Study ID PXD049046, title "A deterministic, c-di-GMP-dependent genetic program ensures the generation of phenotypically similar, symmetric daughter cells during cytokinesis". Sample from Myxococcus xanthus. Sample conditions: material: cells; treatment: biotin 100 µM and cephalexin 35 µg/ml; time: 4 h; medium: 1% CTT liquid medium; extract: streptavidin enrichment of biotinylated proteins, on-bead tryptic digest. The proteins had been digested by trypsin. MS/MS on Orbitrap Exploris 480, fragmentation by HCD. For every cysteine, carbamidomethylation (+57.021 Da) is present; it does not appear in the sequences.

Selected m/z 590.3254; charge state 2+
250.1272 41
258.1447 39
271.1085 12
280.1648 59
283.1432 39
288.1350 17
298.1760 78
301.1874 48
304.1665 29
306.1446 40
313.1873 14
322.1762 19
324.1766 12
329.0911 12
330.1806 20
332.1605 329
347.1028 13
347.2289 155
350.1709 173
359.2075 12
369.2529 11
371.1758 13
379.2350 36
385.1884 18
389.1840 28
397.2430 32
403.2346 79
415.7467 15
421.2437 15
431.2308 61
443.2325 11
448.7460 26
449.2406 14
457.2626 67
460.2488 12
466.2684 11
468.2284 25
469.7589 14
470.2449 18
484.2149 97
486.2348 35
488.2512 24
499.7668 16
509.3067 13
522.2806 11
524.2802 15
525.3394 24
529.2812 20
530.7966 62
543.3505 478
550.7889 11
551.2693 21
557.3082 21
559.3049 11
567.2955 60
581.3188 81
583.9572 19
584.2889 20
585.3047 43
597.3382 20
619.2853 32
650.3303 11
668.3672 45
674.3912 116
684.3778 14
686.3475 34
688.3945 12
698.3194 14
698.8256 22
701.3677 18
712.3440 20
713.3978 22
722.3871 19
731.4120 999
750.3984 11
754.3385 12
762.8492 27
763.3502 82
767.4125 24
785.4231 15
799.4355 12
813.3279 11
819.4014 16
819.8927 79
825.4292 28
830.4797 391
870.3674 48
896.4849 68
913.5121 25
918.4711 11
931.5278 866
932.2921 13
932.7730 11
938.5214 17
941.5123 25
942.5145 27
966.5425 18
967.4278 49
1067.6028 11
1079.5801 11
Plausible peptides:
  TFTVGMPVTVK: 0.99
Formula: C54H90N12O15S; Calculated mass: 1178.6369 Da; Matched intensity: 70%; Cleavages seen: 6 of 10; Residues whose order the peaks leave open: T1-F2, P7-V8, T9-K11
What each peak is:
- int. TVG, 258.1447
- int. PVT-H2O, 280.1648
- int. VGM, 288.1350
- int. PVT, 298.1760
- a3, 322.1762
- b3-H2O, 332.1605
- y3, 347.2289
- b3, 350.1709
- int. VGMP, 385.1884
- int. TVGM, 389.1840
- int. PVTV, 397.2430
- y8++, 415.7467
- a4, 421.2437
- b4-H2O, 431.2308
- b4, 449.2406
- y9-H2O++, 457.2626
- y9++, 466.2684
- b5-H2O, 488.2512
- y5-H2O, 525.3394
- y10-H2O++, 530.7966
- y5, 543.3505
- precursor-H2O++, 581.3188
- b6-H2O, 619.2853
- y6, 674.3912
- y7-H2O, 713.3978
- y7, 731.4120
- y8, 830.4797
- y9-H2O, 913.5121
- y9, 931.5278